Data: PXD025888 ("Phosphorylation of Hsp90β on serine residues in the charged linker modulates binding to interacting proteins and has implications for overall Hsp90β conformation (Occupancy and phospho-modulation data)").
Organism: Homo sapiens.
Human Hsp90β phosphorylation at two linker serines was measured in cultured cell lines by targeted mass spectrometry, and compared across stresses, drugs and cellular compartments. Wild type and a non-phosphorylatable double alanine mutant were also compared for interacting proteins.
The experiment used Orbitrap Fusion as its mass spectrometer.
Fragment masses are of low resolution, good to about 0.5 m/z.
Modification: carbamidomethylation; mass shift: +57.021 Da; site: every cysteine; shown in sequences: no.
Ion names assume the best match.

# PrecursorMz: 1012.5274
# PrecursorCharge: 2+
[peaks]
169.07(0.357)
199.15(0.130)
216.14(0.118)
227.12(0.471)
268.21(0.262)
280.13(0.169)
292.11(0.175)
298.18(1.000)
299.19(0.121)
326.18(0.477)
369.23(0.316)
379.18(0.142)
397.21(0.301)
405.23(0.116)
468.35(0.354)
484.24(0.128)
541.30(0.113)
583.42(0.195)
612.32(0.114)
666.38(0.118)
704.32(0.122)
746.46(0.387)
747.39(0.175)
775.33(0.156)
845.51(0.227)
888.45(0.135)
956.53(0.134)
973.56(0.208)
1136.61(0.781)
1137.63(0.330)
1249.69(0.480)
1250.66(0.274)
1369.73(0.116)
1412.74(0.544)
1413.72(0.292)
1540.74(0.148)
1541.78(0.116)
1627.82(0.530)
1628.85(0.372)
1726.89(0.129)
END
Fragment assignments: 169.07 b2, 268.21 y2, 280.13 b3-18, 298.18 b3, 369.23 a4, 379.18 b4-18, 397.21 b4, 468.35 y4, 484.24 b5, 583.42 y5, 612.32 b6, 746.46 y6, 775.33 b7, 845.51 y7, 888.45 b8, 956.53 y8-17, 973.56 y8, 1136.61 y9, 1137.63 y9+i, 1249.69 y10, 1250.66 y10+i, 1412.74 y11, 1413.72 y11+i, 1540.74 y12, 1541.78 y12+i, 1627.82 y13, 1628.85 y13+i, 1726.89 y14
Match: APEVSQYIYQVYDSILK(+8)
Assignment confidence: 0.99
Calculated monoisotopic mass: 2023.0394 Da
Matched intensity: 79%
Protein: AP-2 complex subunit beta (AP2B1, P63010)
Protein positions: 920-936
Observed mass: 2023.040 Da